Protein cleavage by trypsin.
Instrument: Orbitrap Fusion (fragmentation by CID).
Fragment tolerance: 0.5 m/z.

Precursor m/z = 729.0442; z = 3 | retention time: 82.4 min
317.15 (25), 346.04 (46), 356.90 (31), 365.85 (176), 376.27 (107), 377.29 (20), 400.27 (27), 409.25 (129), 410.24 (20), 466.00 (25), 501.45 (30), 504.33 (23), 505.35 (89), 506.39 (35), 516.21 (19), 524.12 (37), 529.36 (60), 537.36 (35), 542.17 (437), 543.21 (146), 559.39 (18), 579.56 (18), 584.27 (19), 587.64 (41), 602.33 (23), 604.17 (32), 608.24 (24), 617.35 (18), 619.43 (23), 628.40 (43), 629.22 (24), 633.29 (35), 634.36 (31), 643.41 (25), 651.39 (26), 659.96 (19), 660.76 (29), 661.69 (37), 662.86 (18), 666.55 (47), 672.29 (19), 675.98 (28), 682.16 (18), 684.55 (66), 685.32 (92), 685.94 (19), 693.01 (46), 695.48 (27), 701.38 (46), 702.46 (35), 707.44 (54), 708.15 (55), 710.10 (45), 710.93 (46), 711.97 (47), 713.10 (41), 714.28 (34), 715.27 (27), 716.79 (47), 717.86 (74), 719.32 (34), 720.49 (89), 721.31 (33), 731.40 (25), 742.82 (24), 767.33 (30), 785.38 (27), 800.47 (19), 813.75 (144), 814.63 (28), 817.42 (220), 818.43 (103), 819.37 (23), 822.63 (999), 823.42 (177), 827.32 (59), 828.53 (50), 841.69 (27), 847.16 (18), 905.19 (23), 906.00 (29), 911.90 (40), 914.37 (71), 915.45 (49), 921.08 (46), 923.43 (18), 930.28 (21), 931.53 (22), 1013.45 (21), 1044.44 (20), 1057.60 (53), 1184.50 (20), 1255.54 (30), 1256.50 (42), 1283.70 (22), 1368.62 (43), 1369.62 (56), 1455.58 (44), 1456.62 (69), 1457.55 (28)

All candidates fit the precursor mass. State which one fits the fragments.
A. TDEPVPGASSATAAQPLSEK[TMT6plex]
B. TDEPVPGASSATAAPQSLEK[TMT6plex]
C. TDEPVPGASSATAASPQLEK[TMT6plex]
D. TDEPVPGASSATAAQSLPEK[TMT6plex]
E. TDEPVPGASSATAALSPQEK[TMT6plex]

Answer: E

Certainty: confident
Peak assignments: y1 +K[TMT6plex] 376.27; y2 +E 505.35; y3 +Q 633.29; y4++ +P 365.85; y5 +S 817.42; y5++ 409.25; y11++ 666.55; y12++ +S 710.10; y15++ +PGA 822.63; b3 +TDE 346.04; b5 +PV 542.17; b8 +PGA 767.33; b13 1184.50; b14 +A 1255.54; b15 +L 1368.62; b15++ 685.32; b16 +S 1455.58; y15-H2O++ or y15-NH3++ 813.75; y1 iso1 377.29; y2 iso1 506.39; b5 iso1 543.21; y5 iso1 818.43